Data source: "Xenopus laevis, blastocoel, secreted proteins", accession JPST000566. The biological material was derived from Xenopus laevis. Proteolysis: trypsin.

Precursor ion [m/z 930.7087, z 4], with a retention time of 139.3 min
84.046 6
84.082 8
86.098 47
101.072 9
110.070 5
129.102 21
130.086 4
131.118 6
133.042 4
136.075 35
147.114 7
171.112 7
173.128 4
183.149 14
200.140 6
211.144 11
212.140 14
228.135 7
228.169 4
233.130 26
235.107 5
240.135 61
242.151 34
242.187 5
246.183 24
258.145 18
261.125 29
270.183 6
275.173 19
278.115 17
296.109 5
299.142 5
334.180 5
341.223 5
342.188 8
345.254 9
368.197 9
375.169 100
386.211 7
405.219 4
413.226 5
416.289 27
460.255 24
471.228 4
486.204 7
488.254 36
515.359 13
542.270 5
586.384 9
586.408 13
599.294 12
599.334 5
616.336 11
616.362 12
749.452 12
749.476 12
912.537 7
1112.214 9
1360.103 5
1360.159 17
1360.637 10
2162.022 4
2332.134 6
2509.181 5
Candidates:
1. GSLQPYNLKPIMAENYGSHTETDTC(+57.02)YYAVAVVK, probability 90%
Error: +11.0 ppm
Share of listed intensity explained: 65%
Bonds covered: 12 of 32
Fragment annotation: 375.169 -> internal-PYN | 240.135 -> b3-18 | 86.098 -> imm(L/I) | 488.254 -> internal-PYNL | 136.075 -> imm(Y) | 242.151 -> internal-AVA | 416.289 -> y4 | 246.183 -> y2 | 129.102 -> y1-18 | 258.145 -> b3 | 515.359 -> y5 | 749.452 -> y7 | 368.197 -> b4-18 | 345.254 -> y3 | 101.072 -> imm(Q) | 1112.214 -> y29^3 | 586.384 -> y6 | 342.188 -> internal-PIM | 84.082 -> imm(K-17) | 147.114 -> y1 | 912.537 -> y8 | 386.211 -> b4 | 200.140 -> y4-17^2 | 270.183 -> internal-VAV | 84.046 -> imm(E-18) | 413.226 -> internal-PIMA | 1360.103 -> y24^2 | 341.223 -> internal-AVAV | 542.270 -> internal-PIMAE | 334.180 -> internal-YAV | 110.070 -> imm(H) | 2509.181 -> y22 | 173.128 -> y3^2 | 133.042 -> imm(C(cam)) | 405.219 -> internal-YAVA | 130.086 -> y1-17 | 228.169 -> y2-18